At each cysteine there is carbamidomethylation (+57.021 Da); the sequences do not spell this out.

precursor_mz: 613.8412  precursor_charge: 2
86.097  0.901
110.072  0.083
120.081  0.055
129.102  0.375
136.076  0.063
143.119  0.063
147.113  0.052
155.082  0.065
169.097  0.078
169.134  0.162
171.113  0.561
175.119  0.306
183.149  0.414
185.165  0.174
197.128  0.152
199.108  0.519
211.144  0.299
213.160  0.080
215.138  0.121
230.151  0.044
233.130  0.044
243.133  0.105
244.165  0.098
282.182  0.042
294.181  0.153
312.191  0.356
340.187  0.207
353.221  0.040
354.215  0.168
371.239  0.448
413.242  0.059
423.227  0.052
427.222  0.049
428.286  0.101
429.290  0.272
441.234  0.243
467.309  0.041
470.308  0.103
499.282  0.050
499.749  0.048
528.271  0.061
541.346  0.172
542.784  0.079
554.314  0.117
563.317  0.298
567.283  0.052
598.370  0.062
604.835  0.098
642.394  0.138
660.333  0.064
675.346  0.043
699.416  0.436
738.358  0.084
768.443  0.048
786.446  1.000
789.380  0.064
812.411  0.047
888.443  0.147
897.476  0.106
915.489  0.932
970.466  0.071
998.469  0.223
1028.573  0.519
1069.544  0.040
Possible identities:
#1 TPLESGTAVPVR (secure, 99%)
Mods: none
Elemental formula: C53H91N15O18
Explained intensity: 77%
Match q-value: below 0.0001
Organism: Myxococcus xanthus
Residues whose order the peaks leave open: P10-V11
Annotated peaks:
y1 175.119
y3 371.239
y4 470.308
y5 541.346
y6 642.394
y7 699.416
y8 786.446
y9 915.489
y10 1028.573
y11^2 563.317
b2 199.108
b3 312.191
b4 441.234
b5 528.271
y3-17 354.215
y8-18 768.443
y9-18 897.476
y11-18^2 554.314
b3-18 294.181
b4-18 423.227
b6-18 567.283
a2 171.113
a4 413.242
prec-18^2 604.835
internal-VP-28 169.134
internal-PL-28 183.149
internal-VP 197.128
internal-PL 211.144
internal-LE-28 215.138
internal-LE 243.133
internal-PLE 340.187
internal-PLES 427.222
imm. L/I 86.097

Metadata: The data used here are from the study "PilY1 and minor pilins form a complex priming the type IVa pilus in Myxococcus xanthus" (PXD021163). This sample is of Myxococcus xanthus DK 1622 origin. Experimental condition: strain: DK1622 derivative. The sample was digested using trypsin. Measured on Q Exactive.